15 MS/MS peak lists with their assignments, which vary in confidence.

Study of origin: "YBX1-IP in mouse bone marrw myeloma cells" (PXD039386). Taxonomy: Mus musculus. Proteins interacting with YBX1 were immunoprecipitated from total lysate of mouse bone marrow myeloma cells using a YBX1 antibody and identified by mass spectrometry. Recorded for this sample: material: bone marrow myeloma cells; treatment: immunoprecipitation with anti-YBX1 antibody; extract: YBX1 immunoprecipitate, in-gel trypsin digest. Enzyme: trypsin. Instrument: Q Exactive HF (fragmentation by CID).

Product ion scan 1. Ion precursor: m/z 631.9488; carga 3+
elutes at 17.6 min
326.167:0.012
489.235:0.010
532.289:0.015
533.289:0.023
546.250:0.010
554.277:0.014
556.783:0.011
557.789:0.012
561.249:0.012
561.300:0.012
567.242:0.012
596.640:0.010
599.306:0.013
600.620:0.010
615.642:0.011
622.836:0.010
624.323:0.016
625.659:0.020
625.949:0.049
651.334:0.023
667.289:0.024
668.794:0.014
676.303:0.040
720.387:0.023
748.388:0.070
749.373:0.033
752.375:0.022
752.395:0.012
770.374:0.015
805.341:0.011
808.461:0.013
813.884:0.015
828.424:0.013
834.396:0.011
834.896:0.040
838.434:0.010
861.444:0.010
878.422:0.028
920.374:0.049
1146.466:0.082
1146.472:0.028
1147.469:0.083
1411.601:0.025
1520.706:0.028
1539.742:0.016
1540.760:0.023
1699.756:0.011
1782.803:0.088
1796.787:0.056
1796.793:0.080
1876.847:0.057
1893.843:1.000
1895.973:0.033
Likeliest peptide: PPC(cam)KPPAPEDEDEAWR
P(correct): 0.98
Elemental formula: C82H120N22O28S
Calculated mass: 1892.8363 Da
Explained intensity: 60%
Bond coverage: 8 of 15
Specificity: one end was not made by the enzyme
Peak identities: 676.303 (y5) | 805.341 (y6 +E) | 920.374 (y7 +D) | 1146.472 (y9 +PE) | 1411.601 (y12 +PPA) | 1699.756 (y14 +C(cam)K) | 1796.793 (y15 +P) | 748.388 (b7) | 667.289 (b12(2+)) | 720.387 (a7) | 625.949 (prec-H2O(3+)) | 1893.843 (prec)

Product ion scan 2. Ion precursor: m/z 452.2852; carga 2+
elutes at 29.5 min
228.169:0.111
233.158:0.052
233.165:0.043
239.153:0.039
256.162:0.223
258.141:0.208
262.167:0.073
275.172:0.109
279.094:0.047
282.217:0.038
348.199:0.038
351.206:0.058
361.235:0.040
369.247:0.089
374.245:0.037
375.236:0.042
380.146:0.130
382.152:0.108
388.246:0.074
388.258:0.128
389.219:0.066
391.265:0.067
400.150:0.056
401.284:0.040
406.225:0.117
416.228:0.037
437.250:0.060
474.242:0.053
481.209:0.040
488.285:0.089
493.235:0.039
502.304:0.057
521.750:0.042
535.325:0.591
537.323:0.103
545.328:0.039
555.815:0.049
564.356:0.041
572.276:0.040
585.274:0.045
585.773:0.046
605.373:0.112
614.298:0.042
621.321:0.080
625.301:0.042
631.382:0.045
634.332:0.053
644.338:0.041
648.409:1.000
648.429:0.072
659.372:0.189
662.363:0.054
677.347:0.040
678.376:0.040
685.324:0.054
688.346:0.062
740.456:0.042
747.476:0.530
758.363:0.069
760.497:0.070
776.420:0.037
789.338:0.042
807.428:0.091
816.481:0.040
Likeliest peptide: (cam)-VVLFLQK
P(correct): 0.85
Elemental formula: C44H74N10O10
Calculated mass: 902.5589 Da
Explained intensity: 51%
Bond coverage: 5 of 6
Peak identities: 275.172 (y2 +QK) | 388.258 (y3 +L) | 535.325 (y4 +F) | 648.409 (y5 +L) | 747.476 (y6 +V) | 374.245 (y6(2+)) | 256.162 (b2 +(cam)-VV) | 369.247 (b3 +L) | 258.141 (y2-NH3) | 631.382 (y5-NH3) | 228.169 (a2) | 389.219 (internal-FLQ) | 502.304 (internal-LFLQ)

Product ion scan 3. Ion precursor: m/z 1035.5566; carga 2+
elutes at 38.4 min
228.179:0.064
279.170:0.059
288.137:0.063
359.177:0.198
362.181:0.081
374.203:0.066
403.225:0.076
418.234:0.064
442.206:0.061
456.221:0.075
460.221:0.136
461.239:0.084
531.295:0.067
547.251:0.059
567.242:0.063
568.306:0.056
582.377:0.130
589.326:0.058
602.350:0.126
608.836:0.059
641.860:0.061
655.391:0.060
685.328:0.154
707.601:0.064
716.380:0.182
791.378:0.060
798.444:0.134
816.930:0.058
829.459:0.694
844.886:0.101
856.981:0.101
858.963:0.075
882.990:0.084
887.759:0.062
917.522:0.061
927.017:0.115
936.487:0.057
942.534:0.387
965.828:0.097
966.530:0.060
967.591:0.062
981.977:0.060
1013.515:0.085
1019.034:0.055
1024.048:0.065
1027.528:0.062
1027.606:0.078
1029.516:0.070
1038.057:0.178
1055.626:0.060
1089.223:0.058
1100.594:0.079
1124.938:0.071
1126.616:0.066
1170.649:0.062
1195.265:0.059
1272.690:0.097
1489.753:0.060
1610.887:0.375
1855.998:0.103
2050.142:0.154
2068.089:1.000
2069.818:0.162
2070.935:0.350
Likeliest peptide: (cam)-MVATPQITAGTILDGVNVGR
P(correct): 0.75
Peak identities: 716.380 (y7) | 829.459 (y8 +L) | 942.534 (y9 +I) | 1100.594 (y11 +GT) | 1272.690 (y13 +TA) | 1610.887 (y16 +PQI) | 288.137 (b2 +(cam)-MV) | 359.177 (b3 +A) | 460.221 (b4 +T) | 685.328 (b6 +PQ) | 1027.528 (b10) | 882.990 (y18-H2O(2+)) | 442.206 (b4-H2O) | 568.306 (internal-PQITAG)

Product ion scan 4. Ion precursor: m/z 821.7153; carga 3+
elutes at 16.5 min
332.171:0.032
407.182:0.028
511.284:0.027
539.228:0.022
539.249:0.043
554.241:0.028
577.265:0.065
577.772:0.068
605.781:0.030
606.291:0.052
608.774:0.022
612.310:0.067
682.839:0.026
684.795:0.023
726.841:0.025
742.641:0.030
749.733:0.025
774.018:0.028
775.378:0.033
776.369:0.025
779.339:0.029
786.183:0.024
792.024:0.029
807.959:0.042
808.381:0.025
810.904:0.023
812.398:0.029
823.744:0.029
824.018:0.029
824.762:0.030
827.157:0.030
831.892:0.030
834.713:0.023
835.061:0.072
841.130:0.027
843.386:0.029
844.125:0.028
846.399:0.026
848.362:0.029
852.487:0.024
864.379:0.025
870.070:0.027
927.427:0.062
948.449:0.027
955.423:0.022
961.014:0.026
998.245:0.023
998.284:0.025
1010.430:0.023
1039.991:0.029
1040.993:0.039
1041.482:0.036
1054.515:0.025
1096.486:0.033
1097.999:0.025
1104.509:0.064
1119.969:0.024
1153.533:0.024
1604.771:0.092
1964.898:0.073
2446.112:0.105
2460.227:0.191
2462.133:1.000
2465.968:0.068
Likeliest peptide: (cam)-AQQNLC(cam)SGPSPLPPEHSGTEGSR
P(correct): 0.35
Peak identities: 606.291 (y6) | 1153.533 (y11) | 577.265 (y11(2+)) | 1604.771 (y16) | 846.399 (y17(2+) +S) | 1964.898 (y19 +LC(cam)) | 1039.991 (y20(2+) +N) | 612.310 (b5) | 407.182 (y8-NH3(2+)) | 577.772 (y11(2+) 13C)

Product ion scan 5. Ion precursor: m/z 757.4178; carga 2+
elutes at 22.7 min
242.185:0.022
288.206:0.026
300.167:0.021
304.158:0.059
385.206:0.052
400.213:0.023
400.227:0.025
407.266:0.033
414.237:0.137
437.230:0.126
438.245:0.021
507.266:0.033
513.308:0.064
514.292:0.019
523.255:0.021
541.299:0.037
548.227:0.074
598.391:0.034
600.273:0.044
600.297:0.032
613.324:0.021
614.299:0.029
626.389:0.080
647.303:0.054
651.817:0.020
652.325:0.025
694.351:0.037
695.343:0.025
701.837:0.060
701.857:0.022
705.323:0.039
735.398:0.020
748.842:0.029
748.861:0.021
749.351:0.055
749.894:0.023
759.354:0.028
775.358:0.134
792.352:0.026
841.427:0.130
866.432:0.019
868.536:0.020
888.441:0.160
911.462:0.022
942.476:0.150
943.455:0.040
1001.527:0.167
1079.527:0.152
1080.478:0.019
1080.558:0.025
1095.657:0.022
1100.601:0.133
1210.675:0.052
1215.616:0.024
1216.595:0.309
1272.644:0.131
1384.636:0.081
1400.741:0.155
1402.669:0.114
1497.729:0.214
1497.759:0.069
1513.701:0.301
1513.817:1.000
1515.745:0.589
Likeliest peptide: LKD(cam)VLLQVEDER
P(correct): 0.70
Peak identities: 304.158 (y2 +ER) | 548.227 (y4 +ED) | 647.303 (y5 +V) | 775.358 (y6 +Q) | 888.441 (y7 +L) | 1001.527 (y8 +L) | 1100.601 (y9 +V) | 1272.644 (y10 +D(cam)) | 1400.741 (y11 +K) | 242.185 (b2 +LK) | 414.237 (b3 +D(cam)) | 513.308 (b4 +V) | 626.389 (b5 +L) | 1095.657 (b9) | 1210.675 (b10 +D) | 598.391 (a5) | 1513.817 (prec) | 385.206 (internal-D(cam)VL)

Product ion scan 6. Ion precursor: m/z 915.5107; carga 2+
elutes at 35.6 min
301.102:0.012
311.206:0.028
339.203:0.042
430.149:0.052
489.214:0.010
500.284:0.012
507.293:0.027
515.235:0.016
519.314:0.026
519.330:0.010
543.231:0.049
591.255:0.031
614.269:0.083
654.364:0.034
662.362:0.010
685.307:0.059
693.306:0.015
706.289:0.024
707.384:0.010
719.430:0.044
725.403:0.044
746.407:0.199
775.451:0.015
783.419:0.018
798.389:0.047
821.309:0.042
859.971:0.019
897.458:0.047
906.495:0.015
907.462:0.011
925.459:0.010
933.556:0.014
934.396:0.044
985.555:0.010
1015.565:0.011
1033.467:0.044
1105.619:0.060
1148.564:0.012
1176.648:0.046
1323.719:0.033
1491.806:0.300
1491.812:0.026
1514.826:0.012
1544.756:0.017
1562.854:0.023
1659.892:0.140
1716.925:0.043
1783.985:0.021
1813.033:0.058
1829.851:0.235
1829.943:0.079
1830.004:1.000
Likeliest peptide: not identified

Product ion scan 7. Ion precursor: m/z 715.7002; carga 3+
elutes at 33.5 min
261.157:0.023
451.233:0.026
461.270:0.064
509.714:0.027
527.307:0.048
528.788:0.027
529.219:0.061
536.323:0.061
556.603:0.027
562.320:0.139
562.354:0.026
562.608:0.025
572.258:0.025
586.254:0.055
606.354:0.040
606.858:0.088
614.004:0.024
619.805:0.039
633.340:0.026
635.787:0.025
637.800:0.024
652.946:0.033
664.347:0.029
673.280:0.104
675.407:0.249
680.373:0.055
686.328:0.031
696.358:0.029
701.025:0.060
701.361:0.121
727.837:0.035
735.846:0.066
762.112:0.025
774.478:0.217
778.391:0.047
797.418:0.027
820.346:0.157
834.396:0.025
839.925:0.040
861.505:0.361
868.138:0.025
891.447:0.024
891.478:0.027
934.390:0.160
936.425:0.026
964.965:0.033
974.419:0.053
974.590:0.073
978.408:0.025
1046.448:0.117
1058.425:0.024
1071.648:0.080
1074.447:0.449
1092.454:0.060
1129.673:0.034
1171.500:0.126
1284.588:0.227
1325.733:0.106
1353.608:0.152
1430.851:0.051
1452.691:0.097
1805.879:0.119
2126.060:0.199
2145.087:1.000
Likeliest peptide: REEEEFNT(-h2o)GPLSVLTQSVK
P(correct): 0.90
Elemental formula: C93H149N25O33
Calculated mass: 2144.0750 Da
Explained intensity: 71%
Bond coverage: 10 of 18
Peak identities: 461.270 (y4) | 562.320 (y5 +T) | 675.407 (y6 +L) | 774.478 (y7 +V) | 861.505 (y8 +S) | 974.590 (y9 +L) | 1071.648 (y10 +P) | 536.323 (y10(2+)) | 606.354 (y12(2+) +T(-h2o)G) | 1325.733 (y13 +N) | 673.280 (b5) | 820.346 (b6 +F) | 934.390 (b7 +N) | 1074.447 (b9 +T(-h2o)G) | 1171.500 (b10 +P) | 586.254 (b10(2+)) | 1284.588 (b11 +L) | 735.846 (b13(2+) +SV) | 529.219 (b9-NH3(2+)) | 1353.608 (b12-H2O) | 1452.691 (b13-H2O) | 834.396 (b15-NH3(2+)) | 1046.448 (a9) | 2145.087 (prec)

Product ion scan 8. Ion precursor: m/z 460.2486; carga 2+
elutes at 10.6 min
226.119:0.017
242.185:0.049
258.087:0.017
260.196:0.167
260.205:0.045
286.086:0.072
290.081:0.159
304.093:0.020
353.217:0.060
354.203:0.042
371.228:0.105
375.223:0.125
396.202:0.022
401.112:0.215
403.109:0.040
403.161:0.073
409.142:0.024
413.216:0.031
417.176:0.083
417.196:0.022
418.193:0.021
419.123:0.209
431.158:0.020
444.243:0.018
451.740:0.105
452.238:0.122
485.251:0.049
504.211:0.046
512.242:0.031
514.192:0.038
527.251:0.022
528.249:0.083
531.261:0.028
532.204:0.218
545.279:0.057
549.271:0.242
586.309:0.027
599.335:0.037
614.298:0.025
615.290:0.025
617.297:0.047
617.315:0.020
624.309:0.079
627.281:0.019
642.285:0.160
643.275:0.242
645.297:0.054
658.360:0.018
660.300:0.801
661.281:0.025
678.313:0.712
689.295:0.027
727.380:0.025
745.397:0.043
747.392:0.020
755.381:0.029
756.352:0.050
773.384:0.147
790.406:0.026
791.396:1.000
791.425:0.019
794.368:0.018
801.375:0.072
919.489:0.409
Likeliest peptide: KIEC(cam)EIK
P(correct): 0.99
Elemental formula: C39H70N10O13S
Calculated mass: 918.4845 Da
Explained intensity: 77%
Bond coverage: 6 of 6
Specificity: one end was not made by the enzyme
Peak identities: 260.196 (y2 +IK) | 549.271 (y4 +C(cam)E) | 678.313 (y5 +E) | 791.396 (y6 +I) | 396.202 (y6(2+)) | 242.185 (b2 +KI) | 371.228 (b3 +E) | 531.261 (b4 +C(cam)) | 660.300 (b5 +E) | 773.384 (b6 +I) | 661.281 (y5-NH3) | 353.217 (b3-H2O) | 354.203 (b3-NH3) | 642.285 (b5-H2O) | 643.275 (b5-NH3) | 755.381 (b6-H2O) | 756.352 (b6-NH3) | 451.740 (prec-NH3(2+)) | 919.489 (prec) | 290.081 (internal-EC(cam)) | 401.112 (internal-EC(cam)E-H2O) | 403.161 (internal-IEC(cam)) | 419.123 (internal-EC(cam)E) | 532.204 (internal-IEC(cam)E)

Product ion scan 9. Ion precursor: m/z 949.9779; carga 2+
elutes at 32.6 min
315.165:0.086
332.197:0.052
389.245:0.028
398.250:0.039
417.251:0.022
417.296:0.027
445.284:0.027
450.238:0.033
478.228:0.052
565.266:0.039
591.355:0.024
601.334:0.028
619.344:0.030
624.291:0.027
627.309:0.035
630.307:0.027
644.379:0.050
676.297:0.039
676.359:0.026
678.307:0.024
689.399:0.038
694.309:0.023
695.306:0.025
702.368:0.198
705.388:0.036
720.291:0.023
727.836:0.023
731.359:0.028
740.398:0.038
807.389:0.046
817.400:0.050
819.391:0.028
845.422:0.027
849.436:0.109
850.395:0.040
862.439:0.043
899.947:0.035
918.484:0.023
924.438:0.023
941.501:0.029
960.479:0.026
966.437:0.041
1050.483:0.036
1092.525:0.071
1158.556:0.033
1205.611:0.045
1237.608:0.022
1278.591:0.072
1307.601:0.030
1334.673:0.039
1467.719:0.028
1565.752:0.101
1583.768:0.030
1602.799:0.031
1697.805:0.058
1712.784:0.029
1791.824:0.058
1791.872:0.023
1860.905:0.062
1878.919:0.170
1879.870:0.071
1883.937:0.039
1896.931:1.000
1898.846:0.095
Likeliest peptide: LAFSSLGGEC(cam)GESLAELR selected as M+3
P(correct): 0.60
Peak identities: 417.251 (y3 +ELR) | 332.197 (b3 +LAF) | 619.344 (b6 +SSL) | 676.359 (b7 +G) | 862.439 (b9 +GE) | 601.334 (b6-H2O) | 591.355 (a6)

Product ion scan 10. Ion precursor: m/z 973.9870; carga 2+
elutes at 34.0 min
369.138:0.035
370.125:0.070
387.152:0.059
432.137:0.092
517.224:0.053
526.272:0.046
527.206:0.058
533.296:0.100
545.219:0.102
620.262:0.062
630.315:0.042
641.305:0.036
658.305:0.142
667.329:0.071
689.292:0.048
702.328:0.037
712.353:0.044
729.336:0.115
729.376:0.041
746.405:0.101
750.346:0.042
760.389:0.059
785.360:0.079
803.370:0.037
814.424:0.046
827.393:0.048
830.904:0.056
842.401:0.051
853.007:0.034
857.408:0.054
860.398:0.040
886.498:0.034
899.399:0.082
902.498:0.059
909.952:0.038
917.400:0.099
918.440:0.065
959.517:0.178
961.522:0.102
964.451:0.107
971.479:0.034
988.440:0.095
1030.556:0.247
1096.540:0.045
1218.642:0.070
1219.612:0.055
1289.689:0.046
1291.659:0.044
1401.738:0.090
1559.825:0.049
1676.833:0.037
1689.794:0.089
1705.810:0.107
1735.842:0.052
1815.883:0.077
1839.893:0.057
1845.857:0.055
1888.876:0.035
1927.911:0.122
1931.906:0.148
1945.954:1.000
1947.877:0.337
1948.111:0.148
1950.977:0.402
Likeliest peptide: SNDDLLAGMAGGVNVTN(deam)GIK
P(correct): 0.65
Peak identities: 533.296 (y5) | 746.405 (y7 +NV) | 902.498 (y9 +GV) | 959.517 (y10 +G) | 1030.556 (y11 +A) | 432.137 (b4) | 545.219 (b5 +L) | 658.305 (b6 +L) | 729.336 (b7 +A) | 917.400 (b9 +GM) | 988.440 (b10 +A) | 729.376 (y7-NH3) | 527.206 (b5-H2O) | 899.399 (b9-H2O) | 517.224 (a5)

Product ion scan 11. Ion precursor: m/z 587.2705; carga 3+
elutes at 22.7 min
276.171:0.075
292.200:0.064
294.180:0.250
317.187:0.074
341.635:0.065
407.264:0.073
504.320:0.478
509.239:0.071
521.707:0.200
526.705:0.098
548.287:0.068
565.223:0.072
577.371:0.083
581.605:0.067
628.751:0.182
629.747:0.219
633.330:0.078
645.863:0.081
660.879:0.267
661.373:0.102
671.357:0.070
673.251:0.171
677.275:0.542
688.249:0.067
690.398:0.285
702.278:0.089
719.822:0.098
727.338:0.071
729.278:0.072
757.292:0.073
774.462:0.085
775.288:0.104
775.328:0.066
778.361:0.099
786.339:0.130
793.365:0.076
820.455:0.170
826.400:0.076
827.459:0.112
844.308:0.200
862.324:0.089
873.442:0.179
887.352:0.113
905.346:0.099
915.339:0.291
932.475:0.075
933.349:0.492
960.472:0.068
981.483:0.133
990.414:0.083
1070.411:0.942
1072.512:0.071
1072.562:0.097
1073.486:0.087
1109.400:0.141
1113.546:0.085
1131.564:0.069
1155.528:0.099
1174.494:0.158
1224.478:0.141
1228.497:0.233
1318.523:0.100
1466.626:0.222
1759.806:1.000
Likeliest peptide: GFH(cam)C(cam)ESSAHWPIFK
P(correct): 0.45
Not ruled out: GFHC(cam)E(cam)SSAHWPIFK (confidence 0.15); (cam)-GFHC(cam)ESSAHWPIFK (confidence 0.10)
These differ only in where the modification sits.
Peak identities for the leading candidate: 294.180 (y2 +FK) | 407.264 (y3 +I) | 504.320 (y4 +P) | 690.398 (y5 +W) | 827.459 (y6 +H) | 1072.562 (y9 +SSA) | 778.361 (y12(2+) +H(cam)C(cam)E) | 688.249 (b5) | 775.288 (b6 +S) | 862.324 (b7 +S) | 933.349 (b8 +A) | 1070.411 (b9 +H) | 628.751 (b10(2+) +W) | 677.275 (b11(2+) +P) | 1466.626 (b12 +I) | 276.171 (y2-H2O) | 844.308 (b7-H2O) | 915.339 (b8-H2O) | 526.705 (b9-H2O(2+)) | 581.605 (prec-NH3(3+)) | 1759.806 (prec)

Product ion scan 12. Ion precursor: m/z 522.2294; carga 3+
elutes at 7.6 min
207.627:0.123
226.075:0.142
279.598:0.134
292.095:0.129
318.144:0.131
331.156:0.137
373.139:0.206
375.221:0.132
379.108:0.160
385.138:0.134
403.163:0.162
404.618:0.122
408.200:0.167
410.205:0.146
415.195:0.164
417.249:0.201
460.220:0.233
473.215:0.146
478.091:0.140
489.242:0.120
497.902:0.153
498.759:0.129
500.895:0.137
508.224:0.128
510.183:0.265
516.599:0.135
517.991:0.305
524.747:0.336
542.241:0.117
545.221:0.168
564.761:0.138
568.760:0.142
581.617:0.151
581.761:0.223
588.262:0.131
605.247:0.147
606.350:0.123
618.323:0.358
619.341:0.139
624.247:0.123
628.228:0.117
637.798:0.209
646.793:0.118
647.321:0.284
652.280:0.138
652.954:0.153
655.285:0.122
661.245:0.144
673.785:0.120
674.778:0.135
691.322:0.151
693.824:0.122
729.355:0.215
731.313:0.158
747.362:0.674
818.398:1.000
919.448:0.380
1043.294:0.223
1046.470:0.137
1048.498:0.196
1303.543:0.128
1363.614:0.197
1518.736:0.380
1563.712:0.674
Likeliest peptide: DSAENETAEGEEKR
P(correct): 0.90
Elemental formula: C60H97N19O30
Calculated mass: 1563.6649 Da
Explained intensity: 31%
Bond coverage: 6 of 13
Specificity: one end was not made by the enzyme
Peak identities: 618.323 (y5) | 747.362 (y6 +E) | 818.398 (y7 +A) | 919.448 (y8 +T) | 460.220 (y8(2+)) | 1048.498 (y9 +E) | 524.747 (y9(2+)) | 581.761 (y10(2+) +N) | 207.627 (y3-H2O(2+)) | 729.355 (y6-H2O) | 385.138 (b4-H2O) | 628.228 (b6-H2O)

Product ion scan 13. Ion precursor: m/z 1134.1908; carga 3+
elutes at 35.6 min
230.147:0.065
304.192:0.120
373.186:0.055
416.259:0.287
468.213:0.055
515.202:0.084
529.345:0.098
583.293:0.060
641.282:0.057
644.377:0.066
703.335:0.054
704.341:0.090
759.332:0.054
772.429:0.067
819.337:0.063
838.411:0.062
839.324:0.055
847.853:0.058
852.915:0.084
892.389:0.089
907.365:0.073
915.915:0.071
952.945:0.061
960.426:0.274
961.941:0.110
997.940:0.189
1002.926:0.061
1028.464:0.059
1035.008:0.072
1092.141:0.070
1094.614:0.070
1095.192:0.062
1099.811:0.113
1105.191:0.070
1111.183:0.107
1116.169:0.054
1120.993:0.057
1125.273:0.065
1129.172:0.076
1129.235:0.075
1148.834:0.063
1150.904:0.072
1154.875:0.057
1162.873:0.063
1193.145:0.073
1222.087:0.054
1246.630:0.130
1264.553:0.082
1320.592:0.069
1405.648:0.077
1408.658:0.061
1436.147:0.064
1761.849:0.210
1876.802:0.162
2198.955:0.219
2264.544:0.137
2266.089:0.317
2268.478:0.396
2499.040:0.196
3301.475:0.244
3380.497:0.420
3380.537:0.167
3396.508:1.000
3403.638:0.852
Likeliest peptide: IVC(cam)EQEGSGPC(cam)LFC(cam)GSLVC(cam)TNEEQDILQR selected as M+2
P(correct): 0.90
Elemental formula: C139H224N40O51S4
Calculated mass: 3397.5047 Da
Explained intensity: 19%
Bond coverage: 10 of 28
Peak identities: 416.259 (y3 +LQR) | 529.345 (y4 +I) | 644.377 (y5 +D) | 772.429 (y6 +Q) | 1405.648 (y11) | 703.335 (y11(2+)) | 852.915 (y14(2+) +SLV) | 1761.849 (y15 +G) | 1320.592 (y23(2+)) | 373.186 (b3 +IVC(cam)) | 759.332 (b6 +EQE) | 960.426 (b9 +GSG) | 952.945 (y16-NH3(2+)) | 1876.802 (b17-H2O)

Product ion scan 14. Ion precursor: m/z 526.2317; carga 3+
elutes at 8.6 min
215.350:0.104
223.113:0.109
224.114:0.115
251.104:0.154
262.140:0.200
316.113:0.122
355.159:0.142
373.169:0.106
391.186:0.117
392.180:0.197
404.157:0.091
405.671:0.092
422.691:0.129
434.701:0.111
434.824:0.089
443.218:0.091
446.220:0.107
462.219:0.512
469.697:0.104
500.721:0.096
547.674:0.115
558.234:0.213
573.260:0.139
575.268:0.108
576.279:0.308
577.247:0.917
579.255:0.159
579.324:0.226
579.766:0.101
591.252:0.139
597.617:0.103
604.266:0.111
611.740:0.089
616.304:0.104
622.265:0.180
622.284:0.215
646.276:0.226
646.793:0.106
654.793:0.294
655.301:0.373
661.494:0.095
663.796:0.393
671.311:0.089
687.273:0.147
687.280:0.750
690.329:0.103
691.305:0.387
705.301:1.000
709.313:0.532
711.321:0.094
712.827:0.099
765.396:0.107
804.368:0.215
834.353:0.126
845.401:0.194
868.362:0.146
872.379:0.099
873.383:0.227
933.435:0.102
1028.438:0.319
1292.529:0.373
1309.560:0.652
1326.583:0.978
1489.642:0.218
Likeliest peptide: SYQKN(deam)SYQDAEDK
P(correct): 0.90
Not ruled out: SYQ(deam)KNSYQDAEDK (confidence 0.10)
These differ only in where the modification sits.
Elemental formula: C66H97N17O28
Calculated mass: 1575.6689 Da
Explained intensity: 57%
Bond coverage: 9 of 12
Peak identities for the leading candidate: 262.140 (y2 +DK) | 391.186 (y3 +E) | 462.219 (y4 +A) | 577.247 (y5 +D) | 705.301 (y6 +Q) | 868.362 (y7 +Y) | 1326.583 (y11) | 663.796 (y11(2+)) | 1489.642 (y12 +Y) | 251.104 (b2 +SY) | 622.284 (b5 +QKN(deam)) | 709.313 (b6 +S) | 355.159 (b6(2+)) | 872.379 (b7 +Y) | 500.721 (b8(2+) +Q) | 558.234 (b9(2+) +D) | 373.169 (y3-H2O) | 469.697 (y8-NH3(2+)) | 591.252 (y10-NH3(2+)) | 1309.560 (y11-NH3) | 654.793 (y11-H2O(2+)) | 604.266 (b5-H2O) | 691.305 (b6-H2O) | 316.113 (internal-DAE) | 655.301 (y11-H2O(2+) 13C)

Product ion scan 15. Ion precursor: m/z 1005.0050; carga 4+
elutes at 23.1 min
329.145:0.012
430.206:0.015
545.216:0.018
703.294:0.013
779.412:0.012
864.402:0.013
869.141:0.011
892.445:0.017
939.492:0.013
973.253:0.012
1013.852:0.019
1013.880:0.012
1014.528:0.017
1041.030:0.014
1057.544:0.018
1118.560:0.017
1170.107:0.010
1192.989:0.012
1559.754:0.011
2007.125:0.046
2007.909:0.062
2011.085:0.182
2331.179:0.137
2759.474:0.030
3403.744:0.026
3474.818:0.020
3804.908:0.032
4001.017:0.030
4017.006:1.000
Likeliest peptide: DVNDTASFKPPEVASKPPGASLAGPKPVPQSQFSEH(cam)DK
P(correct): 0.15
Not ruled out: DVNDTASFKPPEVASKPPGASLAGPK(cam)PVPQSQFSEHDK (confidence 0.10); DVNDTASFKPPEVASKPPGASLAGPKPVPQSQFSE(cam)HDK (confidence 0.05)
These differ only in where the modification sits.
Peak identities for the leading candidate: 2331.179 (y22) | 1013.852 (y29(3+)) | 329.145 (b3 +DVN) | 545.216 (b5 +DT) | 703.294 (b7 +AS) | 892.445 (b17(2+)) | 4017.006 (prec)